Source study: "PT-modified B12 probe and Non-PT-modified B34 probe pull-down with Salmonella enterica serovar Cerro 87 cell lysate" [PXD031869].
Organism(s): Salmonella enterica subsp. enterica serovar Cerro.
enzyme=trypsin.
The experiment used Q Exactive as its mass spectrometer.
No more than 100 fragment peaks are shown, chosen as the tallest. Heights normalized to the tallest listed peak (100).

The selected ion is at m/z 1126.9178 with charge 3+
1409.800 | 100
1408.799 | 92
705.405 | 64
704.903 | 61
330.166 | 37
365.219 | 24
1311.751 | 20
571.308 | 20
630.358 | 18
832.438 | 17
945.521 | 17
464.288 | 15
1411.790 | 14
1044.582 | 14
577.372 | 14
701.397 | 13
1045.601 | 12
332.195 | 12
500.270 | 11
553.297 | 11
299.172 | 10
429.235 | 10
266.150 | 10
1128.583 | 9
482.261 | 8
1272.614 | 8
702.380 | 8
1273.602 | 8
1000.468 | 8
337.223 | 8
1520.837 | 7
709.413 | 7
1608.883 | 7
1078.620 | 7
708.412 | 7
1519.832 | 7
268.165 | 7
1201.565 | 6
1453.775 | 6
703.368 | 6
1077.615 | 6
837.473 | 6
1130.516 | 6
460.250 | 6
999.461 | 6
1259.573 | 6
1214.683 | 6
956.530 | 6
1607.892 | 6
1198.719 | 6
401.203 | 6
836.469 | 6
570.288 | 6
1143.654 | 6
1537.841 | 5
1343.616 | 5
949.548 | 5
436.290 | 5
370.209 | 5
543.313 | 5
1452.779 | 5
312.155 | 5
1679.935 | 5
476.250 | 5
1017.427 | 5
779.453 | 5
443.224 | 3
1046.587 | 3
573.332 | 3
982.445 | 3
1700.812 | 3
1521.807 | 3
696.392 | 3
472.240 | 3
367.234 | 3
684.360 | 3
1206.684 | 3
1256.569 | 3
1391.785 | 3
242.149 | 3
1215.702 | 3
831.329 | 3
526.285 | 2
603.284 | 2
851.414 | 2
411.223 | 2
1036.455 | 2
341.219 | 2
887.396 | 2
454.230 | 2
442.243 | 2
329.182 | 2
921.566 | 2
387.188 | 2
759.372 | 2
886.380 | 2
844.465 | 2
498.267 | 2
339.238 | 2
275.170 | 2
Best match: SELVAAMGEENQTLNLAAQPPAVVLMAGLQGAGK
How sure: high, 99%
Could also be: none in contention
Mods: none; Elemental formula: C145H244N40O48S2; Calculated mass: 3377.7323 Da; Precursor mass error: -0.2 ppm; Bonds covered: 21 of 33; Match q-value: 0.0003; Precursor neutral mass: 3377.732 Da
Peak identities:
* 275.17 = y3
* 332.20 = y4
* 460.25 = y5
* 573.33 = y6
* 630.36 = y7
* 701.40 = y8
* 832.44 = y9
* 945.52 = y10
* 1044.58 = y11
* 1143.65 = y12
* 1214.68 = y13
* 1311.75 = y14
* 1408.80 = y15
* 704.90 = y15^2+
* 1607.89 = y17
* 330.17 = b3
* 429.24 = b4
* 500.27 = b5
* 571.31 = b6
* 759.37 = b8
* 1259.57 = b12
* 1700.81 = b16
* 443.22 = y5-17
* 684.36 = y8-17
* 1391.79 = y15-17
* 696.39 = y15-17^2+
* 1519.83 = y16-17
* 312.16 = b3-18
* 411.22 = b4-18
* 482.26 = b5-18
* 553.30 = b6-18
* 999.46 = b10-18
* 543.31 = a6
* 242.15 = internal LQ
* 266.15 = internal PPA
* 268.17 = internal PAV
* 299.17 = internal NLA
* 329.18 = internal TLN
* 341.22 = internal LNL
* 365.22 = internal PPAV
* 367.23 = internal PAVV
* 370.21 = internal NLAA
* 464.29 = internal PPAVV
* 577.37 = internal PPAVVL
* 705.41 = y15^2+ isotope
* 1409.80 = y15 isotope
* 1520.84 = y16-17 isotope
* 1608.88 = y17 isotope